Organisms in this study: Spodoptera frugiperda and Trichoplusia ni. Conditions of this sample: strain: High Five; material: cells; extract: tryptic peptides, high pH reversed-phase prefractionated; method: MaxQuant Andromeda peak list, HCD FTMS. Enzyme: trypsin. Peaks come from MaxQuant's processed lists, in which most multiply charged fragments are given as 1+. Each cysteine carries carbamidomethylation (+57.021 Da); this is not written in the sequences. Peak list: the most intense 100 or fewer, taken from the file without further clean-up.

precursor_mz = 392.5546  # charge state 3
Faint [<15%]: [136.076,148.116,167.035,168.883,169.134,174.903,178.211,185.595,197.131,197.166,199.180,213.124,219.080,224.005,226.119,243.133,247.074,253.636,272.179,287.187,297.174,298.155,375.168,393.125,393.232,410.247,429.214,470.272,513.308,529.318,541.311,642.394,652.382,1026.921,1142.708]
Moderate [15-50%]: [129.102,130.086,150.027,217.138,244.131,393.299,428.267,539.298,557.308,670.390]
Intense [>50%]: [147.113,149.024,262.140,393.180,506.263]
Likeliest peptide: KWIEILMDK [0.99]
PTMs: none; Elemental formula: C55H90N12O14S; Calculated monoisotopic mass: 1174.6420 Da; Precursor error: -0.0 ppm; Explained intensity: 56%; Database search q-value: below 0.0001; Precursor neutral mass: 1174.642 Da
Annotation: [(129.102, "y1-H2O"), (130.086, "y1-NH3"), (147.113, "y1"), (148.116, "y1 13C"), (219.080, "internal-MD-CO"), (243.133, "internal-IE"), (244.131, "y2-H2O"), (247.074, "internal-MD"), (253.636, "y4 2+"), (262.140, "y2"), (287.187, "a2"), (297.174, "b2-H2O"), (298.155, "b2-NH3"), (375.168, "y3-H2O"), (428.267, "b3"), (429.214, "internal-WIE"), (506.263, "y4"), (539.298, "b4-H2O"), (557.308, "b4"), (642.394, "a5"), (652.382, "b5-H2O"), (670.390, "b5")]